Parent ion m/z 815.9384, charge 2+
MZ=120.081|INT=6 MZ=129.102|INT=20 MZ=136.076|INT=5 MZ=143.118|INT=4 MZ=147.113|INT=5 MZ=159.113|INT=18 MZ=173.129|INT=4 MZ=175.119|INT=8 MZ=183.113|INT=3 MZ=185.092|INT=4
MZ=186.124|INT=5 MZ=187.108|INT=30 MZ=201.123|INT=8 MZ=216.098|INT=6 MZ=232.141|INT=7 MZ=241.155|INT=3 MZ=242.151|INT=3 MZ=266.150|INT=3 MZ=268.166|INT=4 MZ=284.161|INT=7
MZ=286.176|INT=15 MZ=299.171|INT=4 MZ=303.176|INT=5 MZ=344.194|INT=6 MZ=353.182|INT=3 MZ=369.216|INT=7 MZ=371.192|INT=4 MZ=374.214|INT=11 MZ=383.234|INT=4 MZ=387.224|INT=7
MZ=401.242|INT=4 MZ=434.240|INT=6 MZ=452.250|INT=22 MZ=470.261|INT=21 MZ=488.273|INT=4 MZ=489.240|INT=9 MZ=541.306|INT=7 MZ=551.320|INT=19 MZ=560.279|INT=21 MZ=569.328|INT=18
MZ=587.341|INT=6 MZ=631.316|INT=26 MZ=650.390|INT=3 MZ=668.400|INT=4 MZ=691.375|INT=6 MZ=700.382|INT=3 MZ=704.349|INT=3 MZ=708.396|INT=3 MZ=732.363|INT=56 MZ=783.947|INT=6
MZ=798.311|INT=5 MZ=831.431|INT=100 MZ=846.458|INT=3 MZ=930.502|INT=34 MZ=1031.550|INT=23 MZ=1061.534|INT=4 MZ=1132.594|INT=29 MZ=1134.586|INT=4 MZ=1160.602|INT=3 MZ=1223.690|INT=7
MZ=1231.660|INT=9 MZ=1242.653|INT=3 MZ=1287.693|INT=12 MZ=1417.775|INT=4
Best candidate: (cam)-TGKPLM(ox)IIAEDIEK
Reliability: 0.35
Other possibilities: none found
Explained peaks:
MZ=120.081|INT=6(?) MZ=129.102|INT=20(y1-H2O) MZ=136.076|INT=5(?) MZ=143.118|INT=4(?) MZ=147.113|INT=5(y1) MZ=159.113|INT=18(?) MZ=173.129|INT=4(?) MZ=175.119|INT=8(?) MZ=183.113|INT=3(?) MZ=185.092|INT=4(?)
MZ=186.124|INT=5(?) MZ=187.108|INT=30(?) MZ=201.123|INT=8(?) MZ=216.098|INT=6(b2) MZ=232.141|INT=7(?) MZ=241.155|INT=3(?) MZ=242.151|INT=3(?) MZ=266.150|INT=3(?) MZ=268.166|INT=4(?) MZ=284.161|INT=7(?)
MZ=286.176|INT=15(?) MZ=299.171|INT=4(?) MZ=303.176|INT=5(?) MZ=344.194|INT=6(b3) MZ=353.182|INT=3(?) MZ=369.216|INT=7(?) MZ=371.192|INT=4(?) MZ=374.214|INT=11(?) MZ=383.234|INT=4(?) MZ=387.224|INT=7(?)
MZ=401.242|INT=4(?) MZ=434.240|INT=6(?) MZ=452.250|INT=22(?) MZ=470.261|INT=21(?) MZ=488.273|INT=4(?) MZ=489.240|INT=9(?) MZ=541.306|INT=7(?) MZ=551.320|INT=19(?) MZ=560.279|INT=21(?) MZ=569.328|INT=18(?)
MZ=587.341|INT=6(?) MZ=631.316|INT=26(?) MZ=650.390|INT=3(?) MZ=668.400|INT=4(?) MZ=691.375|INT=6(?) MZ=700.382|INT=3(?) MZ=704.349|INT=3(y6) MZ=708.396|INT=3(y12(2+)) MZ=732.363|INT=56(?) MZ=783.947|INT=6(precursor-CH4SO(2+))
MZ=798.311|INT=5(?) MZ=831.431|INT=100(?) MZ=846.458|INT=3(?) MZ=930.502|INT=34(y8) MZ=1031.550|INT=23(?) MZ=1061.534|INT=4(?) MZ=1132.594|INT=29(?) MZ=1134.586|INT=4(?) MZ=1160.602|INT=3(?) MZ=1223.690|INT=7(y11-CH4SO)
MZ=1231.660|INT=9(?) MZ=1242.653|INT=3(b11) MZ=1287.693|INT=12(y11) MZ=1417.775|INT=4(?)

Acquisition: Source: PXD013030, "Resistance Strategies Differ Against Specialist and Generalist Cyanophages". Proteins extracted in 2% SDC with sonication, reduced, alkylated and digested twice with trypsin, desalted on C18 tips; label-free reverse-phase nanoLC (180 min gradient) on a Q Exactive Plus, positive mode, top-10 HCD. Sample conditions: organism: Synechococcus; treatment: cyanophage infection. The proteins underwent trypsin digestion. Acquired with HCD fragmentation.